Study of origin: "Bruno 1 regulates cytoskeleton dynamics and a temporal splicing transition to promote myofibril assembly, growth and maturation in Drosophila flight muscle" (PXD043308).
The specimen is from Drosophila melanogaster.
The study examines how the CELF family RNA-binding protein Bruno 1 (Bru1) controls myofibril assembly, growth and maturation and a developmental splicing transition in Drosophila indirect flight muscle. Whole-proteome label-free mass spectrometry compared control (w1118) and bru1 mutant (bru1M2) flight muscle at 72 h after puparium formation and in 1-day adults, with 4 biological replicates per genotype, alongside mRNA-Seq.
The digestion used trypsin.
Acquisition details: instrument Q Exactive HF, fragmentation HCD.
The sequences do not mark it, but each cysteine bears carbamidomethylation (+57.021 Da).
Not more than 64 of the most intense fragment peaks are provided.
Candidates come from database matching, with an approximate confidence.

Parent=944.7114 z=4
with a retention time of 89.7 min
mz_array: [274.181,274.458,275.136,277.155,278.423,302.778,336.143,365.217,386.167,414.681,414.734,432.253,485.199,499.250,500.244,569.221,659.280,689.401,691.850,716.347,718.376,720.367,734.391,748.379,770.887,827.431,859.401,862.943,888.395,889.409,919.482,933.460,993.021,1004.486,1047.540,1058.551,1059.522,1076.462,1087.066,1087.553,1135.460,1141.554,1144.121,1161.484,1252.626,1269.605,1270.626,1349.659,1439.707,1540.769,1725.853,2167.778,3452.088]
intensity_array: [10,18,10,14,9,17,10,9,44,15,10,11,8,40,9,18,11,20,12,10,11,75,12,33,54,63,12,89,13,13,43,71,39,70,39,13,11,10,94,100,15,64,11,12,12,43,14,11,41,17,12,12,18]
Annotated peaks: 432.253 (y4), 748.379 (y7 +AMN), 933.460 (y9 +GQ), 1004.486 (y10 +A), 1141.554 (y11 +H), 1269.605 (y12 +Q), 691.850 (y13++ +L), 1439.707 (y14 +G), 720.367 (y14++), 1540.769 (y15 +T), 770.887 (y15++), 827.431 (y16++ +L), 862.943 (y17++ +A), 919.482 (y18++ +I), 993.021 (y19++ +F), 1058.551 (y20++ +M), 1087.066 (y21++ +G), 386.167 (b4), 499.250 (b5 +L), 659.280 (b6 +C), 888.395 (b8 +TQ), 1161.484 (b11 +GES), 859.401 (y8-NH3)
Putative IDs:
1) DAAQLCTQGESLDTLGMFIALTGLQHAGQAMNTGVR (prob. 0.99)
Chemical formula: C158H259N47O54S3 | Theoretical neutral mass: 3774.8128 Da | Explained intensity: 66% | Bonds covered: 20 of 35 | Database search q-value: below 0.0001 | Species: Drosophila melanogaster | Precursor neutral mass: 3774.816 Da